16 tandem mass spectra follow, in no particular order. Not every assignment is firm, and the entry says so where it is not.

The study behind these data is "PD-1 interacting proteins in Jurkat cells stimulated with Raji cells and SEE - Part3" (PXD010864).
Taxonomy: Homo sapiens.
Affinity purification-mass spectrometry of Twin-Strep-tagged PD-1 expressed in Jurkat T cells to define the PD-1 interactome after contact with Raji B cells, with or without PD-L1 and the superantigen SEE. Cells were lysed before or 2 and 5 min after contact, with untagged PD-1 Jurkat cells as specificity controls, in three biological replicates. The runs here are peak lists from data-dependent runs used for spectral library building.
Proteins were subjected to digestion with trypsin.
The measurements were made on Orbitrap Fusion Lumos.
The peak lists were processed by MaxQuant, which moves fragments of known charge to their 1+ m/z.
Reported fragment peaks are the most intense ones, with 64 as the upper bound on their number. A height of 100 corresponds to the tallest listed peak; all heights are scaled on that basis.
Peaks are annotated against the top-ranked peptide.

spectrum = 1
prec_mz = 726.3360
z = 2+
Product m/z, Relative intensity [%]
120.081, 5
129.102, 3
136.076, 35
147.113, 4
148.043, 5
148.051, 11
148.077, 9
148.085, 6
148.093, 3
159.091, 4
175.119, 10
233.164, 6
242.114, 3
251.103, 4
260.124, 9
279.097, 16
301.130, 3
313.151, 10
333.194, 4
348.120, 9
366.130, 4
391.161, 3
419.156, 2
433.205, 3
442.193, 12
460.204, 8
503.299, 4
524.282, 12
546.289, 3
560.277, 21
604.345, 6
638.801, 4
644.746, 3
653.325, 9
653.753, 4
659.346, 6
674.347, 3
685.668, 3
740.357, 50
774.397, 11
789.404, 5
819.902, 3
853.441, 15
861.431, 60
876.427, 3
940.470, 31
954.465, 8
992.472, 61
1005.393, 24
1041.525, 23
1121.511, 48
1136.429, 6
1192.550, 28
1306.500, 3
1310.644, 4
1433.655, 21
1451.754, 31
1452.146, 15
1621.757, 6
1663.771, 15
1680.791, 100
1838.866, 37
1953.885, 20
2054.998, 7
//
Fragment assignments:
y1 175.12
y3 433.21
y4 546.29
y6 774.40
y7 861.43
y8 992.47
y9 1121.51
y10 1192.55
b3 260.12
b5 460.20
b3-H2O 242.11
b4-H2O 313.15
b5-H2O 442.19
int(EMS) 348.12
int(AEMS) 419.16
Peptide call: TGTAEMSS(fo)ILEER
Confidence: very likely
Other possibilities: n/a
Calculated mass: 1450.6610 Da; Share of listed intensity explained: 31%

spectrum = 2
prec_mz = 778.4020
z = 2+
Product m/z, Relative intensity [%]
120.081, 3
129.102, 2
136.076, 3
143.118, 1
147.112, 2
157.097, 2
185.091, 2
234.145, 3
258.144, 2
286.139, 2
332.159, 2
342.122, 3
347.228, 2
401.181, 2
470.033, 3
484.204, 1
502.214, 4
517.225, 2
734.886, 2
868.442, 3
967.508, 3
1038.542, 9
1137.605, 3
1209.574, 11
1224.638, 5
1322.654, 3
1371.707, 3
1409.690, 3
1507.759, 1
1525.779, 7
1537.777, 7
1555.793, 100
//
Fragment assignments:
y1 147.11
y2 234.15
y3 347.23
y8 868.44
y9 967.51
y10 1038.54
y11 1137.61
y12 1224.64
y13 1371.71
y14^2+ 734.89
b2 185.09
b3 332.16
b12 1209.57
b13 1322.65
b14 1409.69
y1-H2O 129.10
b4-H2O 401.18
a2 157.10
precursor 1555.79
int(SVA) 258.14
immonium F 120.08
Peptide call: SPFSVAVSPSLDLSK with a sodium ion in place of a proton (+21.982 Da); the site is not settled
Confidence: very likely
Other possibilities: n/a

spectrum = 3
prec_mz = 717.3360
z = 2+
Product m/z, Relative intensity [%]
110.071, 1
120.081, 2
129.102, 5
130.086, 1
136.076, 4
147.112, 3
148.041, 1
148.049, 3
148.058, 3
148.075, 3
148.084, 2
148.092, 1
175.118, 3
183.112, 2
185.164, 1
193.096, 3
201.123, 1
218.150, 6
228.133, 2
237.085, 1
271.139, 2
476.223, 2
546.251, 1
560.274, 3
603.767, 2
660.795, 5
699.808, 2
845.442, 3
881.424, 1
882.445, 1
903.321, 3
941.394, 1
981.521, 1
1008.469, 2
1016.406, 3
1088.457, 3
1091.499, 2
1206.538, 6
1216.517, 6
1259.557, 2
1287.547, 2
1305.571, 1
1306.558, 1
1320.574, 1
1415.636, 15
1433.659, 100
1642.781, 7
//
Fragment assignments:
y1 147.11
y2 218.15
y9 1091.50
y9^2+ 546.25
y10 1206.54
y10^2+ 603.77
y11 1320.57
y11^2+ 660.80
b2 228.13
b8 941.39
b9 1088.46
b10 1216.52
b11 1287.55
y1-H2O 129.10
y1-NH3 130.09
y2-NH3 201.12
a11 1259.56
precursor 1433.66
immonium F 120.08
immonium Y 136.08
Peptide call: LNDGNEYLFQAK plus a sodium ion in place of a proton (+21.982 Da), site not determined
Confidence: very likely
Other possibilities: n/a

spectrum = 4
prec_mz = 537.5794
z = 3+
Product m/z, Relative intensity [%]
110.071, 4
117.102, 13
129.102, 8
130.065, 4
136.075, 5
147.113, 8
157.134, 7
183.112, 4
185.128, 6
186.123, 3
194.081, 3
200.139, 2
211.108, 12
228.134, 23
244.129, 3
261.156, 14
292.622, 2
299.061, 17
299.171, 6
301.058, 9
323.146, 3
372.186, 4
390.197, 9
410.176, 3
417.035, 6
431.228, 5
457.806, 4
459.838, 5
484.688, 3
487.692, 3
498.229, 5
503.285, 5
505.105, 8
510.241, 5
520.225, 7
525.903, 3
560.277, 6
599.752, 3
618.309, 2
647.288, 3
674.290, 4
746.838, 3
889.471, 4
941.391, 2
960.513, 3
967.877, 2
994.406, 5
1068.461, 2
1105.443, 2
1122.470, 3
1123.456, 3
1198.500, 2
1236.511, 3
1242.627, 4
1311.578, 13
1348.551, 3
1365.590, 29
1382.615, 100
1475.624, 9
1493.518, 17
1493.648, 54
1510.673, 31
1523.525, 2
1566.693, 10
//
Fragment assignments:
y1 147.11
y2 261.16
y3 390.20
y4 503.29
y5 618.31
b2 228.13
b3 299.17
y1-H2O 129.10
y2-NH3 244.13
y3-H2O 372.19
y12-H2O 1365.59
y13-H2O 1493.65
b2-NH3 211.11
a2 200.14
Peptide call: VQALEEANNDLENK plus an aluminium ion in place of three protons (+23.958 Da), site not determined
Confidence: very likely
Other possibilities: n/a

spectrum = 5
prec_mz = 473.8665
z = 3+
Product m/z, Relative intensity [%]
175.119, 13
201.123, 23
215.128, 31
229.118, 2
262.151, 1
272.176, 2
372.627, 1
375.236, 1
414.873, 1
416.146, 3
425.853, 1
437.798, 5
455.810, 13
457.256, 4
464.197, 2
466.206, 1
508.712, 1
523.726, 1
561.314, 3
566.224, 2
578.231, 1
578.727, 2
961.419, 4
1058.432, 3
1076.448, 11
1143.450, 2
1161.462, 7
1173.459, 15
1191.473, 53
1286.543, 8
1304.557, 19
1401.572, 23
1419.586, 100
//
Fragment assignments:
y1 175.12
y2 262.15
y3 375.24
y4 561.31
y8 1076.45
y9 1191.47
y10 1304.56
b2 229.12
y8-H2O 1058.43
y9-H2O 1173.46
y10-H2O 1286.54
a2 201.12
precursor 1419.59
Peptide call: DLDDFQSWLSR, carrying a calcium ion in place of two protons (+37.947 Da) at an undetermined site
Confidence: very likely
Other possibilities: n/a

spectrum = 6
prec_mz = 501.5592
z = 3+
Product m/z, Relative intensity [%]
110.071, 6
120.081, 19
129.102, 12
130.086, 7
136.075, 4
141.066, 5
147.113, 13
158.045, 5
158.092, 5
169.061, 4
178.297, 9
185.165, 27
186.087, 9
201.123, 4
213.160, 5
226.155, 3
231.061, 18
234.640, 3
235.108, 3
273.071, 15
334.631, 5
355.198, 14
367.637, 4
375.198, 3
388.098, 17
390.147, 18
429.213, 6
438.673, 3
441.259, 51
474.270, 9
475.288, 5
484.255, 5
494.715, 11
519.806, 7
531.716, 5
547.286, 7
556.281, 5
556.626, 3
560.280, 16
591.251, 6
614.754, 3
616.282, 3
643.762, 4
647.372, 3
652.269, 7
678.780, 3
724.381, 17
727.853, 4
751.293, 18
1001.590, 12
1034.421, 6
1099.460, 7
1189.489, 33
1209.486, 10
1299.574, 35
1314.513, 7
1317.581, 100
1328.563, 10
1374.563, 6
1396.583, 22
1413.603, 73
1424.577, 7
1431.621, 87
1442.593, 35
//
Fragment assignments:
y1 147.11
y5 724.38
y7^2+ 494.72
y10 1317.58
y11 1431.62
b2 186.09
b10 1209.49
y1-H2O 129.10
y1-NH3 130.09
y8-H2O 1099.46
y10-H2O 1299.57
y11-H2O 1413.60
b2-NH3 169.06
a2 158.09
int(SL) 201.12
immonium F 120.08
Peptide call: ANSLEPEPWFFK plus a calcium ion in place of two protons (+37.947 Da), site not determined
Confidence: very likely
Other possibilities: n/a

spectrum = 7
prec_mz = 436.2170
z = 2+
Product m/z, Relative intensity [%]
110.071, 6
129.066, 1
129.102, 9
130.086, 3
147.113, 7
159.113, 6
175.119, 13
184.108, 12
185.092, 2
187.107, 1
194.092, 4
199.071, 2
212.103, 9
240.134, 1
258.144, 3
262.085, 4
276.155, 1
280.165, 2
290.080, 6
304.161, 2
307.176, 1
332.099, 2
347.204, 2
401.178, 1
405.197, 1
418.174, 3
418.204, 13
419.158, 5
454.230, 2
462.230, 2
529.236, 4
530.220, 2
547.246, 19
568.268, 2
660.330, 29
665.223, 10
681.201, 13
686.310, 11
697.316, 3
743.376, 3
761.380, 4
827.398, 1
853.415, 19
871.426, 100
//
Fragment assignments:
y1 175.12
y2 304.16
y3 418.20
y4 547.25
y5 660.33
b2 212.10
b4 454.23
b5 568.27
b6 697.32
y3-NH3 401.18
y4-H2O 529.24
y4-NH3 530.22
b2-H2O 194.09
b3-H2O 307.18
a2 184.11
precursor 871.43
Peptide call: QT(-h2o)LENER
Confidence: very likely
Other possibilities: n/a
Calculated mass: 870.4195 Da; Share of listed intensity explained: 63%

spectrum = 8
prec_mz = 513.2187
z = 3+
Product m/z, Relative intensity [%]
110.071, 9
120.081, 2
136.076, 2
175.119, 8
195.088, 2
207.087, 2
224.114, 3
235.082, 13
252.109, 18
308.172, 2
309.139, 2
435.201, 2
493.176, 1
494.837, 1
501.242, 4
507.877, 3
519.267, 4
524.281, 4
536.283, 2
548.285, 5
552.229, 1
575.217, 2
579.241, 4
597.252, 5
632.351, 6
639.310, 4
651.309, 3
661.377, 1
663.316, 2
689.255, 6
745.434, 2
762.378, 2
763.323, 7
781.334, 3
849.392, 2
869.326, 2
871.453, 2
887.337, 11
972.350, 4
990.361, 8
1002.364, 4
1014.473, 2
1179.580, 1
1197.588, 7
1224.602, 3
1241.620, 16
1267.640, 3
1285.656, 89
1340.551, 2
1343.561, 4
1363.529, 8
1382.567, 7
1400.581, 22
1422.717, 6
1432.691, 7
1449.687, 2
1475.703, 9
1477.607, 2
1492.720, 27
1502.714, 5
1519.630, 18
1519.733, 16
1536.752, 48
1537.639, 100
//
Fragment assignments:
y1 175.12
y3 435.20
y4 548.29
y5 663.32
y6 849.39
y7 1002.36
y10 1343.56
y11 1400.58
b2 195.09
b3 308.17
b5 536.28
b6 689.26
b8 990.36
b9^2+ 552.23
b11 1363.53
y7-NH3^2+ 493.18
y11-H2O 1382.57
b8-H2O 972.35
precursor 1537.64
immonium H 110.07
Peptide call: HGIVEDWDLMER + a calcium ion in place of two protons (+37.947 Da) (site open)
Confidence: very likely
Other possibilities: n/a

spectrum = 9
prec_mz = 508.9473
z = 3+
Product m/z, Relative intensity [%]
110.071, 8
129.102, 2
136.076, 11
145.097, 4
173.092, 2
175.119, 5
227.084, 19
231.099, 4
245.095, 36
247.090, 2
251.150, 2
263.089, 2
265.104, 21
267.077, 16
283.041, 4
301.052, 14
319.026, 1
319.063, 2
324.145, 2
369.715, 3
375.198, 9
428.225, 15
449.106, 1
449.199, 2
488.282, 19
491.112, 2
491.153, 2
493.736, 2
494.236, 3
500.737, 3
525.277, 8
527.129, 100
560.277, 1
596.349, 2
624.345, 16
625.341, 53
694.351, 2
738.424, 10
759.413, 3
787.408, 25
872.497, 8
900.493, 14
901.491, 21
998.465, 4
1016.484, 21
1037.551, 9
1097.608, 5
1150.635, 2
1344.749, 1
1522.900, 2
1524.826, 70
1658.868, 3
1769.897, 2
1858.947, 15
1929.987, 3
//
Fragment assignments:
y1 175.12
y3 375.20
y4 488.28
y5 625.34
y6 738.42
y6^2+ 369.72
y7 901.49
y9 1097.61
b3 428.23
b4 525.28
b5 624.35
b6 787.41
b7 900.49
b8 1037.55
b9 1150.64
a5 596.35
a6 759.41
a7 872.50
precursor 1524.83
immonium H 110.07
immonium Y 136.08
Peptide call: (cam)-RVDPVYIHLAER
Confidence: toss-up
Other possibilities: RVD(cam)PVYIHLAER (long shot)

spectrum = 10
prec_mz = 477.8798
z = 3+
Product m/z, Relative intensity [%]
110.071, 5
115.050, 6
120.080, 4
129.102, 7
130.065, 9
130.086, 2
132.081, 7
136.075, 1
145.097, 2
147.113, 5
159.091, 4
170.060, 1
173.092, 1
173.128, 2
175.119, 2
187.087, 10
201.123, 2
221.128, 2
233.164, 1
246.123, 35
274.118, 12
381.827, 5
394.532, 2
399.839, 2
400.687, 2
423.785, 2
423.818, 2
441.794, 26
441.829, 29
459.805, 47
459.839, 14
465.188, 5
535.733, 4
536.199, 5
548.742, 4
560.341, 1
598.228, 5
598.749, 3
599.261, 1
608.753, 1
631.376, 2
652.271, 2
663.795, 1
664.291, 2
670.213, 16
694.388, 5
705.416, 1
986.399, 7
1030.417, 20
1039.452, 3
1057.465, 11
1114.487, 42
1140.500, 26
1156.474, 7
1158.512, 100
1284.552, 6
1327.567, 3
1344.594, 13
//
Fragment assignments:
y1 147.11
y5 560.34
y6 631.38
y10 1057.47
y11 1158.51
y12 1344.59
b2 274.12
b6 670.21
y1-H2O 129.10
y1-NH3 130.09
y10-H2O 1039.45
y11-H2O 1140.50
y12-NH3 1327.57
y12-H2O^2+ 663.80
y12-NH3^2+ 664.29
a2 246.12
int(TA-CO) 145.10
int(TA) 173.09
immonium W 159.09
Peptide call: SWTAADMAAQITK plus a calcium ion in place of two protons (+37.947 Da), site not determined
Confidence: very likely
Other possibilities: n/a

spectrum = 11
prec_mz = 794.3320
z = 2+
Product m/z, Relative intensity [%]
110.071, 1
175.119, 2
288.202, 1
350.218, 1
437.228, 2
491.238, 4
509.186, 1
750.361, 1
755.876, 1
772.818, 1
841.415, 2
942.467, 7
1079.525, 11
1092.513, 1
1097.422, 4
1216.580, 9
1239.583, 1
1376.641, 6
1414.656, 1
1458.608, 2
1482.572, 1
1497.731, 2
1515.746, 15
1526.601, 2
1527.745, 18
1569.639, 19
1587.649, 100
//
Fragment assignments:
y1 175.12
y4 491.24
y13 1458.61
b4 509.19
b10 1097.42
precursor 1587.65
Peptide call: ELEDATETADAMNR and a sodium ion in place of a proton (+21.982 Da), position not fixed by the fragments
Confidence: toss-up
Other possibilities: n/a

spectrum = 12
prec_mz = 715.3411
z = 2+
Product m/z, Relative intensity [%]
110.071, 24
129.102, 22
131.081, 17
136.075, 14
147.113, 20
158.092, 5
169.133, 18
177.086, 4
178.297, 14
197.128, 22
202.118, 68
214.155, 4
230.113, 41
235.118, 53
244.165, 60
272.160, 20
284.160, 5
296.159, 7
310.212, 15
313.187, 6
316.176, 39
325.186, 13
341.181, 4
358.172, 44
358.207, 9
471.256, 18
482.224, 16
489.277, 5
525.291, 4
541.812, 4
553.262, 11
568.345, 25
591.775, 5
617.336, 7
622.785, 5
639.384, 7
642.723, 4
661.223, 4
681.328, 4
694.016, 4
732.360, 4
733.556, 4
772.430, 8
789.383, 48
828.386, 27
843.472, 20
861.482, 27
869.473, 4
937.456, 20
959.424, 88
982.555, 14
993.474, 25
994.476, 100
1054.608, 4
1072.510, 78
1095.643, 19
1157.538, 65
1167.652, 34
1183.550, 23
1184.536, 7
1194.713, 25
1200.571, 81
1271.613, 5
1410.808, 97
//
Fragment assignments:
y1 147.11
y4 482.22
y5 553.26
y7 828.39
y8 959.42
y9 1072.51
y10 1200.57
y11 1271.61
b2 230.11
b3 358.17
b4 471.26
y1-H2O 129.10
y10-NH3 1183.55
a1 131.08
a2 202.12
int(AQI) 313.19
immonium Y 136.08
Peptide call: (cam)-TAQIMFQAYGDK
Confidence: likely
Other possibilities: n/a

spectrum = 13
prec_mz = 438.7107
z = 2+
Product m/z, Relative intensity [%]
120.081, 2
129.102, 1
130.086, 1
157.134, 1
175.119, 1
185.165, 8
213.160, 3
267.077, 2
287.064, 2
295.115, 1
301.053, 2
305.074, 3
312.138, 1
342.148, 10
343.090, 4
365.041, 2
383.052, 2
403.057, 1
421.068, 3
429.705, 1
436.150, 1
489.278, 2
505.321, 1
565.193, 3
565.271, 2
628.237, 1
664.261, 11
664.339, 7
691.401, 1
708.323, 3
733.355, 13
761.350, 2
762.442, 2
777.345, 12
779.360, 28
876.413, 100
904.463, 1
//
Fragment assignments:
y6 565.19
y7 664.26
y8 777.35
b2 213.16
b8 761.35
a2 185.17
a8 733.36
precursor-H2O^2+ 429.71
precursor 876.41
Peptide call: VLVEGGPAP with a calcium ion in place of two protons (+37.947 Da) (unlocalised)
Confidence: very likely
Other possibilities: n/a

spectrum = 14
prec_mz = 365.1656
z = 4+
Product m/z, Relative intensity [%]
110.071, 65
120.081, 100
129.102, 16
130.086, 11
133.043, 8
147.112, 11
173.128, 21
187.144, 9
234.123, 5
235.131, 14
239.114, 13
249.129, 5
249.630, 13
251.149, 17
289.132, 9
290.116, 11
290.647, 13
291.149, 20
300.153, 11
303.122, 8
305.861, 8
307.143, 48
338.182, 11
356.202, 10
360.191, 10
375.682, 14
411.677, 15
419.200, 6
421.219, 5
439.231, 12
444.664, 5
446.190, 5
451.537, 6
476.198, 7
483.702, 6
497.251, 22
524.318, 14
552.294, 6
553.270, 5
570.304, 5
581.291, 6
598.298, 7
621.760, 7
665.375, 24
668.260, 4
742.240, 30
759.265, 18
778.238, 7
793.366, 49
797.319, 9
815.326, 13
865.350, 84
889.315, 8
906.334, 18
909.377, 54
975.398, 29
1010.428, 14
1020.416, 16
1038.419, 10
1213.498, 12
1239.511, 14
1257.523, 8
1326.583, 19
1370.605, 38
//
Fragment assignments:
y1 147.11
y2 307.14
y6 759.27
y7 906.33
y10 1257.52
y11 1370.61
b3 338.18
b4 439.23
b8 909.38
b9 1038.42
y1-H2O 129.10
y1-NH3 130.09
y2-H2O 289.13
y2-NH3 290.12
y6-NH3 742.24
y7-H2O^2+ 444.66
y10-H2O 1239.51
b4-H2O 421.22
b8-H2O^2+ 446.19
b9-H2O 1020.42
a2 173.13
a9 1010.43
int(HT) 239.11
int(LH) 251.15
immonium H 110.07
immonium F 120.08
immonium C(cam) 133.04
Peptide call: SLHTLFGDELC(cam)K and a calcium ion in place of two protons (+37.947 Da), position not fixed by the fragments
Confidence: very likely
Other possibilities: n/a

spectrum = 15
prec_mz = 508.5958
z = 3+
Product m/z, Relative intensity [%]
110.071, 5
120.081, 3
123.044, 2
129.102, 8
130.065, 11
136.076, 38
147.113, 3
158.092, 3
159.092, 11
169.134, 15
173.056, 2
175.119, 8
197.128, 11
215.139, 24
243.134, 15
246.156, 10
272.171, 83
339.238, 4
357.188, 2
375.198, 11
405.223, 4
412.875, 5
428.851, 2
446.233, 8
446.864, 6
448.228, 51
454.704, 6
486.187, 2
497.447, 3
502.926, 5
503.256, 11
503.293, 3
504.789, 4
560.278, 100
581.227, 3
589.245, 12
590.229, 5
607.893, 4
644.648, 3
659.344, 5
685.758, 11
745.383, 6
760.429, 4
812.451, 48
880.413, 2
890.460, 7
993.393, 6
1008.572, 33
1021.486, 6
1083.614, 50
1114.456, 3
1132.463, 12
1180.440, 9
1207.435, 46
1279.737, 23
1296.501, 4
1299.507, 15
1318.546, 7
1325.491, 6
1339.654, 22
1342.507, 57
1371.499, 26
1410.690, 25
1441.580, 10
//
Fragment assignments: -
Peptide call: not identified

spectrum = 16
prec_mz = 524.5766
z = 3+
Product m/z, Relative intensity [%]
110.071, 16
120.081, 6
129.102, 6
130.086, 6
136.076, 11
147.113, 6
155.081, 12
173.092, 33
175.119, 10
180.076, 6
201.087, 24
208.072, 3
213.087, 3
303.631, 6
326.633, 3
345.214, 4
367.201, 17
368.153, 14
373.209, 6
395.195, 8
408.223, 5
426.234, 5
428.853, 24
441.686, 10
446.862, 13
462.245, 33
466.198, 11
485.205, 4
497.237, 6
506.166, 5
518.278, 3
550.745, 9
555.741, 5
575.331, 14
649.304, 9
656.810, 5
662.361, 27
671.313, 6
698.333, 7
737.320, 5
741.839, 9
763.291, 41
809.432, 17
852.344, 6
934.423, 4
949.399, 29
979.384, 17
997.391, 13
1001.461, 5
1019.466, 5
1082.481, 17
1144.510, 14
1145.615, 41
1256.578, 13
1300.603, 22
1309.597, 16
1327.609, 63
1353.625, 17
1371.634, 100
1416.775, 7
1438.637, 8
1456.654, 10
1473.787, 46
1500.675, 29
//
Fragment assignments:
y1 175.12
y3 462.25
y4 575.33
y5 662.36
y6 809.43
y9 1144.51
y11 1300.60
y12 1371.63
y13 1500.68
b2 201.09
b8 763.29
b10 997.39
y12-H2O 1353.63
y13-H2O^2+ 741.84
b10-H2O 979.38
a2 173.09
immonium F 120.08
Peptide call: AEAGVPAEFSIWTR with a calcium ion in place of two protons (+37.947 Da); the site is not settled
Confidence: very likely
Other possibilities: n/a